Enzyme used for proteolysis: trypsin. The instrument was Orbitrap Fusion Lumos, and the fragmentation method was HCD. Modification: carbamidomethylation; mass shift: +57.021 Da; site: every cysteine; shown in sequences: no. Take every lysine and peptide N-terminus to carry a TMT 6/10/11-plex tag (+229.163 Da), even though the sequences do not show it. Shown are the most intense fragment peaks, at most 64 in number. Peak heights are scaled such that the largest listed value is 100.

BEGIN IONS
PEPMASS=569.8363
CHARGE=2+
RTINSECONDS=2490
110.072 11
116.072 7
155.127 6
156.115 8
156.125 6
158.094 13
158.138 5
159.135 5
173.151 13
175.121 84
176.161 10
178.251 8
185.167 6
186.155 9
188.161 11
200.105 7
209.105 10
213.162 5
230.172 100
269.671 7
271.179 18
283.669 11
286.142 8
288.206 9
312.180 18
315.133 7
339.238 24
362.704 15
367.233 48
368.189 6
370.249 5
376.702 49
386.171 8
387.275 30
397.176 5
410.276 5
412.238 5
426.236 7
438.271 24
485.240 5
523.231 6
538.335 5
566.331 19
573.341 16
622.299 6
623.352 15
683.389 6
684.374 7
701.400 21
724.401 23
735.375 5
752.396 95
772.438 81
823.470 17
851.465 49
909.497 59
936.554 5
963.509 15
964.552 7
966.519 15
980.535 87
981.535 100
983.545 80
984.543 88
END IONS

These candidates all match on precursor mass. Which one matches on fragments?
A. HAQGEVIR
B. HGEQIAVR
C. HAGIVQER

Final answer: A, HAQGEVIR. b and y ions matched: 16 for A, 4 for B and 6 for C.

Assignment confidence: firm, 99%
Identified fragments: 110.07 [immonium H]; 158.09 [y1-NH3]; 175.12 [y1]; 185.17 [VI-CO internal]; 200.11 [AQ internal]; 213.16 [VI internal]; 230.17 [intact tag]; 271.18 [y2-NH3]; 286.14 [GEV internal]; 288.21 [y2]; 312.18 [b4 2+]; 315.13 [QGE internal]; 339.24 [a1]; 367.23 [b1]; 368.19 [b5-NH3 2+]; 370.25 [y3-NH3]; 376.70 [b5 2+]; 386.17 [AQGE internal]; 387.28 [y3]; 410.28 [a2]; 426.24 [b6 2+]; 438.27 [b2]; 538.34 [a3]; 566.33 [b3]; 573.34 [y5]; 623.35 [b4]; 683.39 [y6-H2O]; 684.37 [y6-NH3]; 701.40 [y6]; 724.40 [a5]; 735.38 [b5-NH3]; 752.40 [b5]; 772.44 [y7]; 823.47 [a6]; 851.47 [b6]; 936.55 [a7]; 964.55 [b7]